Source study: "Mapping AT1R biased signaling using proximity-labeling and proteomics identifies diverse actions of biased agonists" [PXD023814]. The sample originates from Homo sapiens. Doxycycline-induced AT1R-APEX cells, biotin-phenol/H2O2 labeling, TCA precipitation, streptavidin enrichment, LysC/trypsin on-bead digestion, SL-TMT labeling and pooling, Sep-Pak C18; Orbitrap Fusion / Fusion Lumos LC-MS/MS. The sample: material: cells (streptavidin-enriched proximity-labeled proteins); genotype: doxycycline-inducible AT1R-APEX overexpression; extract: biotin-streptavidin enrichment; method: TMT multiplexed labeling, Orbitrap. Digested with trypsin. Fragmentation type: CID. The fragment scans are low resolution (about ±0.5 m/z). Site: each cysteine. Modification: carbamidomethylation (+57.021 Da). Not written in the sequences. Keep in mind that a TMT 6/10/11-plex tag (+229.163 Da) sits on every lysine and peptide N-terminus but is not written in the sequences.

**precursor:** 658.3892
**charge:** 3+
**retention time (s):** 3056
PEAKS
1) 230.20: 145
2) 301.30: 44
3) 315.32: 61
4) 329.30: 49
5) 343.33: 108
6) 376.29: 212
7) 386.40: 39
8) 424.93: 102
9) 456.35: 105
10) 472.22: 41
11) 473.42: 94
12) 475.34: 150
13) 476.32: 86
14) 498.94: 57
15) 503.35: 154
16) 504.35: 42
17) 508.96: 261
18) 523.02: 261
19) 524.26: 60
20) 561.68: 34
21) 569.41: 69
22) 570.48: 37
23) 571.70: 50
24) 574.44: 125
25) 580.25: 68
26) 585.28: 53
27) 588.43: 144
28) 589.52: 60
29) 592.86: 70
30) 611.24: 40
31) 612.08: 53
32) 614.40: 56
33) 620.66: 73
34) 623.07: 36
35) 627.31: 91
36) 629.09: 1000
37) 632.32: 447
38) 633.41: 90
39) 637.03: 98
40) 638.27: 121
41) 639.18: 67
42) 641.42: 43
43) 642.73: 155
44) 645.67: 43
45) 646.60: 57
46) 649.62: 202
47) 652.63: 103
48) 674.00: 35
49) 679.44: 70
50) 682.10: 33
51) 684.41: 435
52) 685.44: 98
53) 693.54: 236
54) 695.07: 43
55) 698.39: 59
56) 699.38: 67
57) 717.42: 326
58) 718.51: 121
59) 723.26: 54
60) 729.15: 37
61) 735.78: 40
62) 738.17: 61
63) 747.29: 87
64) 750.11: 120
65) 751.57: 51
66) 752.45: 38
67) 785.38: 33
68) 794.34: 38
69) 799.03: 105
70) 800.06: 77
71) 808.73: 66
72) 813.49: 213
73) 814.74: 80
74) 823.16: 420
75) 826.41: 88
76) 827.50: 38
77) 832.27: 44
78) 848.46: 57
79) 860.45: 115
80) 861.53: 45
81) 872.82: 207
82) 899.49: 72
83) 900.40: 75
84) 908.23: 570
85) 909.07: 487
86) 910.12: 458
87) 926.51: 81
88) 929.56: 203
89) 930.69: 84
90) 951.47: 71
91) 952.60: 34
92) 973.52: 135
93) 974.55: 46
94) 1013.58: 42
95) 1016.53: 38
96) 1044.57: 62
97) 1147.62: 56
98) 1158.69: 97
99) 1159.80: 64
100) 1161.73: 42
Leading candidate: VGLQAQPVPDEIVK with a sodium ion in place of a proton (+21.982 Da) (unlocalised)
ID confidence: 0.90
Close rivals: n/a
Source protein: Ankyrin-3 (ANK3, Q12955)
Observed mass: 1972.146 Da
Peaks accounted for:
629.09,b10++
684.41,b11-H2O++
823.16,y13++
717.42,y4
693.54,b11++
376.29,y1
475.34,y2
588.43,y3
574.44,y8++
638.27,y9++
718.51,y4 iso1
750.11,b12++
652.63,precursor-H2O+++
627.31,b4
826.41,b6
951.47,y6
589.52,y3 iso1
698.39,b5
1147.62,y8
329.30,b1
301.30,a1
386.40,b2
827.50,b6 iso1
674.00,y10++
952.60,y6 iso1